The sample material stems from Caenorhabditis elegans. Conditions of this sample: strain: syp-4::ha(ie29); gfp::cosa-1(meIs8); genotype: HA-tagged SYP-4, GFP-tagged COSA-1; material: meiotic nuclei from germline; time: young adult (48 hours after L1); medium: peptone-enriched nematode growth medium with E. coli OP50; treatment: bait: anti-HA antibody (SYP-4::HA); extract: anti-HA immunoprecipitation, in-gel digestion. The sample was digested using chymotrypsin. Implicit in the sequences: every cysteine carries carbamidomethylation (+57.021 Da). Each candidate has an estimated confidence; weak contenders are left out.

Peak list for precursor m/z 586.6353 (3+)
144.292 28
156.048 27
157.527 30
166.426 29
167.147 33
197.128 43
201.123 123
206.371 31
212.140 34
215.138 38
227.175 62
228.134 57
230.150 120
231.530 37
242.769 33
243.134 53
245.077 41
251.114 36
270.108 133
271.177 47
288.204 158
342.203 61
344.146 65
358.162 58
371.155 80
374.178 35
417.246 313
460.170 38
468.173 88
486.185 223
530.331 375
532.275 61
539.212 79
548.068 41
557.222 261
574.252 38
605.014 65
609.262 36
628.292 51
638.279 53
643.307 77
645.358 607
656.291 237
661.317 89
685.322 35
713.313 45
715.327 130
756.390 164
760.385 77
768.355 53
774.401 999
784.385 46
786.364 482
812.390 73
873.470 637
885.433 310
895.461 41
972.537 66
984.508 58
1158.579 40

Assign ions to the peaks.
288.204: y2, 417.246: y3, 530.331: y4, 645.358: y5, 774.401: y6, 873.470: y7, 972.537: y8, 230.150: b2, 715.327: b7, 786.364: b8, 885.433: b9, 984.508: b10, 271.177: y2-NH3, 756.390: y6-H2O, 212.140: b2-H2O, 768.355: b8-H2O, 215.138: int(IE-CO), 243.134: int(IE), 245.077: int(ED), 270.108: int(PGD), 344.146: int(VED), 358.162: int(EDI), 371.155: int(PGDT), 486.185: int(PGDTD), 557.222: int(PGDTDA)

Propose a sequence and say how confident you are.
TKPGDTDAVVEDIERL
Confidence: 99%
Not ruled out: none in contention